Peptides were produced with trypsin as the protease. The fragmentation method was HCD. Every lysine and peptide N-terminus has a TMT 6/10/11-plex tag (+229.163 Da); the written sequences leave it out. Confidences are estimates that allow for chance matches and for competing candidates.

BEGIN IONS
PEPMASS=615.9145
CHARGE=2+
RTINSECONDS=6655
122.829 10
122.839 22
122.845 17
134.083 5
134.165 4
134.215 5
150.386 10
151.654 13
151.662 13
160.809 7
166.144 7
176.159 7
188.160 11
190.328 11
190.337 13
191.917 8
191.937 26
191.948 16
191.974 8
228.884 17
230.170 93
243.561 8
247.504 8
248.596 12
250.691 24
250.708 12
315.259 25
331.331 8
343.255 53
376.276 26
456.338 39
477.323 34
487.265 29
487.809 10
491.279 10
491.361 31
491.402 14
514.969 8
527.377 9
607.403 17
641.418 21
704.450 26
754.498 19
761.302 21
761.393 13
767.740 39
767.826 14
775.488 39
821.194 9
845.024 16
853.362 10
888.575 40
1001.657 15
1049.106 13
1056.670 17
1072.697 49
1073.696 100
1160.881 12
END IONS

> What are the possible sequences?
- LLANLTK	99%

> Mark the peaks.
y1 (376.276), y2 (477.323), y4 (704.450), y5 (775.488), y6 (888.575), b1 (343.255), b2 (456.338), b3 (527.377), b4 (641.418), b5 (754.498), a1 (315.259), p-NH3++ (607.403), whole tag (230.170)

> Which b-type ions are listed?
b1, b2, b3, b4 and b5.

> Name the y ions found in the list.
y1, y2, y4, y5 and y6.

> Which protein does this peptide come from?
Extracellular protein (HWN39_10235, A0A7Y7QGR1), residues 136 to 142 (other genes whose proteins hold it: 3).